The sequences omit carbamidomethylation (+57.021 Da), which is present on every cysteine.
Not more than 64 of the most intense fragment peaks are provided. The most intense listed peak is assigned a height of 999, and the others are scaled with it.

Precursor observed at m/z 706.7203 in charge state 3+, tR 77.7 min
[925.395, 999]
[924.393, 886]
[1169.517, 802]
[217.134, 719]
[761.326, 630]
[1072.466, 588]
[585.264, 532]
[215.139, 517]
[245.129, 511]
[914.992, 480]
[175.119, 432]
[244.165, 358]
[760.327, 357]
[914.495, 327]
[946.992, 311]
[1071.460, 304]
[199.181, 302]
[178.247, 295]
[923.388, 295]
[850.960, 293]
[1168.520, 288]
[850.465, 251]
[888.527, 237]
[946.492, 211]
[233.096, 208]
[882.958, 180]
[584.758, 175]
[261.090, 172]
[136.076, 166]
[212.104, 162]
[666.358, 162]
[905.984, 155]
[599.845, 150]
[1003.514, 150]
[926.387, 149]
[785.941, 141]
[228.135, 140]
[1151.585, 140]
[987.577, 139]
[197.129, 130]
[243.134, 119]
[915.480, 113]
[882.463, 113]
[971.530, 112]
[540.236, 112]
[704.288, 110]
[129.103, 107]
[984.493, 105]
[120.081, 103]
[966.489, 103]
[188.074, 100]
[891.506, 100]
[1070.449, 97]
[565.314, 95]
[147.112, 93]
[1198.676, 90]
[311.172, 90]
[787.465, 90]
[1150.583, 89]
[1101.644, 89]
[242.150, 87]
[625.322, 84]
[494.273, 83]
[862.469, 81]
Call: LLQENIRPLDIM[Oxidation]TATAFR, very likely, 90%
Mods: oxidation on M12
Calculated mass: 2117.1303 Da
Precursor error: +4.1 ppm
Matched intensity: 21%
Backbone bonds with an ion: 6 of 17
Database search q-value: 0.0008
Interpreted peaks: 120.08 (immonium F), 175.12 (y1), 199.18 (a2), 494.27 (y4), 565.31 (y5), 666.36 (y6), 850.47 (y15-CH4SO^2), 850.96 (y15-CH4SO^2+i), 882.46 (y15^2), 882.96 (y15^2+i), 914.50 (y16-CH4SO^2), 914.99 (y16-CH4SO^2+i), 946.49 (y16^2), 946.99 (y16^2+i)

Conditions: organism=Moorella thermoacetica ATCC 39073. Proteomics of the Moorella thermoacetica-CdS photosynthetic biohybrid system, aiming to clarify electron transport, CO2 fixation and energy production. Conditions of this sample: strain: ATCC 39073. Enzyme: trypsin. Mass spectrometer: Orbitrap Fusion Lumos. Fragmentation method: HCD.